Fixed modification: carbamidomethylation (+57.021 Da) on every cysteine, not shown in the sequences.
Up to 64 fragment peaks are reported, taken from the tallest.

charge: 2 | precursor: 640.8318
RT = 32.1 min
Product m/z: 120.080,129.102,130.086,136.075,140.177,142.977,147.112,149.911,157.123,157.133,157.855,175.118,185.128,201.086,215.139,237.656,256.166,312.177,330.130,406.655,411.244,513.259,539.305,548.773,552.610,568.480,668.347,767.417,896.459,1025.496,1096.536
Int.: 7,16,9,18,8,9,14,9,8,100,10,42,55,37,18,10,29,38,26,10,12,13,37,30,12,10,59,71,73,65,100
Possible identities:
- ALAEEVEQVHR: 99%
PTMs: none
Mass error: -2.4 ppm
Share of listed intensity explained: 82%
Backbone bonds with an ion: 9 of 10
Taxon: Homo sapiens
Fragment ions: a(2) at 157.133, y(1) at 175.118, b(2) at 185.128, int AE at 201.086, b(3) at 256.166, y(2) at 312.177, int AEE at 330.130, y(3) at 411.244, y(8)^2 at 513.259, y(4) at 539.305, y(9)^2 at 548.773, y(5) at 668.347, y(6) at 767.417, y(7) at 896.459, y(8) at 1025.496, y(9) at 1096.536

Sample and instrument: The sample comes from Homo sapiens. The sample: material: retinal pigment epithelium, organelle-enriched fraction; clinical group: early AMD (Minnesota Grading System stage 2). Protease used: trypsin. The measurements were made on Orbitrap Fusion Lumos.